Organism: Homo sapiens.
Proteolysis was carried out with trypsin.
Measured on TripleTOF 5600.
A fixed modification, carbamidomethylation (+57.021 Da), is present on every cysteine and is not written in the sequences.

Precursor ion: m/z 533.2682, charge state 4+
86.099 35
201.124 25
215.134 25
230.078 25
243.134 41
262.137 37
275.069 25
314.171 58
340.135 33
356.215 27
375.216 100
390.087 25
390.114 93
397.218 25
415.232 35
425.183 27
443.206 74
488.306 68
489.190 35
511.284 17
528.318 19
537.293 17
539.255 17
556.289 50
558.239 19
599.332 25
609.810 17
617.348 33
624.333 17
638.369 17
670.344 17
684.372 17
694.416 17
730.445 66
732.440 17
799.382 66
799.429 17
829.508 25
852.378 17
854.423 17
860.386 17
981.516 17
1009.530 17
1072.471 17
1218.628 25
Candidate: IEAELQDICNDVLELLDK - 99%
PTMs: only the fixed ones | Formula: C91H152N22O34S | Theoretical neutral mass: 2129.0562 Da | Intensity explained: 53% | Bond coverage: 12 of 17 | Organism: Homo sapiens
Interpreted peaks: 86.099 = imm L/I, 230.078 = internal-ND, 243.134 = b2, 262.137 = y2, 314.171 = b3, 356.215 = internal-LEL, 375.216 = y3, 443.206 = b4, 488.306 = y4, 556.289 = b5, 599.332 = y5-H2O, 609.810 = y10++, 617.348 = y5, 730.445 = y6, 799.382 = b7, 829.508 = y7